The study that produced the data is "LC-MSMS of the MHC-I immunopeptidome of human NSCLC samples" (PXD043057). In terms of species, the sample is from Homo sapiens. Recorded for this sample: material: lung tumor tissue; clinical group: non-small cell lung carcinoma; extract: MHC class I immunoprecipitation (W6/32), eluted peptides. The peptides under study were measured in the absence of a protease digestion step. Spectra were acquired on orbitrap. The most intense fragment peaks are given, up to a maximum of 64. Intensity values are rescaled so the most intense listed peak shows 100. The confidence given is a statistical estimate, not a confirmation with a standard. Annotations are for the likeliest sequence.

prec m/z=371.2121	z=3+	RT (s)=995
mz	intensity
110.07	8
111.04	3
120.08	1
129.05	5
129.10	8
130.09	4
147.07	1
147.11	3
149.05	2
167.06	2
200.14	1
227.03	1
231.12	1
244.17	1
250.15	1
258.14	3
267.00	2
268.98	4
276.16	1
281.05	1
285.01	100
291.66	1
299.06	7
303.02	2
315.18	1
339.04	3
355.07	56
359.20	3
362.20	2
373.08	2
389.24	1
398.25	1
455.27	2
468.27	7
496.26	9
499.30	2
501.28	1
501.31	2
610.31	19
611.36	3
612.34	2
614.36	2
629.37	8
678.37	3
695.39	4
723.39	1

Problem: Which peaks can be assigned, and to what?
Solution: 110.07 immonium H, 129.10 y1-H2O, 130.09 y1-NH3, 147.11 y1, 258.14 y2-H2O, 276.16 y2, 359.20 b3, 362.20 b6^2, 389.24 y3, 468.27 a4, 496.26 b4, 610.31 b5, 695.39 a6, 723.39 b6

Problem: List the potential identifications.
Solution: RTTHNIIEK - very strong

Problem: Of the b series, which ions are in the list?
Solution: b3, b4, b5 and b6.